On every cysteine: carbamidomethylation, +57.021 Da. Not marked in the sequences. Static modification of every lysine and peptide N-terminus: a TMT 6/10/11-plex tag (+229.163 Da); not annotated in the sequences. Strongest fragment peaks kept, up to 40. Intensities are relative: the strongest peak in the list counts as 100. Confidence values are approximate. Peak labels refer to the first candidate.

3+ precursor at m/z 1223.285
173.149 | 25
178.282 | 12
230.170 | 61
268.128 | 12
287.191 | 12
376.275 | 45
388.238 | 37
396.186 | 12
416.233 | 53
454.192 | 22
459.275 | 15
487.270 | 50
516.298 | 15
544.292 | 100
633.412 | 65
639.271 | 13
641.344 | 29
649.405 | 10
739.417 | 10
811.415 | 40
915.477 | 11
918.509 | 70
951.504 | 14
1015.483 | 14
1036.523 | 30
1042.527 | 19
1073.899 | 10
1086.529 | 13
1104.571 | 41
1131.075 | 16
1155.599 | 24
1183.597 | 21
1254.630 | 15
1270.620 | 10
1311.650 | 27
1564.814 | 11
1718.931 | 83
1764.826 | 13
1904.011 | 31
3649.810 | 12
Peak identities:
230.17 → whole tag
268.13 → internal GPP(ox)
287.19 → b1
376.28 → y1
388.24 → a2
396.19 → internal P(ox)GPAG
416.23 → b2
459.28 → a3
487.27 → b3
516.30 → a4
544.29 → b4
633.41 → y4
641.34 → b5
811.42 → b7
918.51 → y7
1036.52 → b10
1104.57 → y9
1155.60 → a11
1183.60 → b11
1254.63 → b12
1311.65 → b13
Matches: {"GEAGPP(ox)GPAGFAGP(ox)P(ox)GADGQP(ox)GAKGEP(ox)GDTGVK": "40%"}
Measured neutral mass: 3666.833 Da

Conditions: The material is from Mus musculus. Sample conditions: strain: C57BL/6J; genotype: wild type. Protein cleavage by trypsin. Measurements were performed with Orbitrap Fusion Lumos as the instrument.